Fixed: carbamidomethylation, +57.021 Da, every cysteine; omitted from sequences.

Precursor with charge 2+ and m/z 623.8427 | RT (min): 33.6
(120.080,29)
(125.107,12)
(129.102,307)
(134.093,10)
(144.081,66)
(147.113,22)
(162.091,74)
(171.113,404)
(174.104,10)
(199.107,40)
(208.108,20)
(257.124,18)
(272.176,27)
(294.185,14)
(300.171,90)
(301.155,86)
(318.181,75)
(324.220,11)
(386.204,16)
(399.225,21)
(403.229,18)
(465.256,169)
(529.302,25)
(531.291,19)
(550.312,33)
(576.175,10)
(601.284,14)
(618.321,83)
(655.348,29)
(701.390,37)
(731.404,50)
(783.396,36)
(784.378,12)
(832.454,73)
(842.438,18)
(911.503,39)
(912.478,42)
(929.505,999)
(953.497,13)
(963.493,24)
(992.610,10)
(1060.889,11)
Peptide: (+42.01)-FKPTLSQQQK, 95%
Chemical formula: C56H91N15O17
Calculated mass: 1245.6717 Da
Precursor error: -0.7 ppm
Explained intensity: 87%
Cleavages seen: 8 of 9
Protein match: Inter-alpha-trypsin inhibitor heavy chain H4 (ITIH4, Q14624)
Protein positions: 215-224
Taxon: Homo sapiens
Measured neutral mass: 1245.671 Da
Peak annotations:
immonium F: 120.080
y1-H2O: 129.102
y1: 147.113
a1: 162.091
int. PT-CO: 171.113
int. PT: 199.107
int. QQ: 257.124
b2-H2O: 300.171
b2-NH3: 301.155
b2: 318.181
y3-NH3: 386.204
int. PTLS: 399.225
y3: 403.229
y8(2+): 465.256
y9(2+): 529.302
y4: 531.291
y5: 618.321
y6: 731.404
y7: 832.454
y8-H2O: 911.503
y8-NH3: 912.478
y8: 929.505

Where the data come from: The material is from Homo sapiens. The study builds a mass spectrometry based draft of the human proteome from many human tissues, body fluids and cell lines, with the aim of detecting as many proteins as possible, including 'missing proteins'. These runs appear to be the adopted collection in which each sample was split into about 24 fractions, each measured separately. Cleaved with trypsin. Ion dissociation was performed by HCD.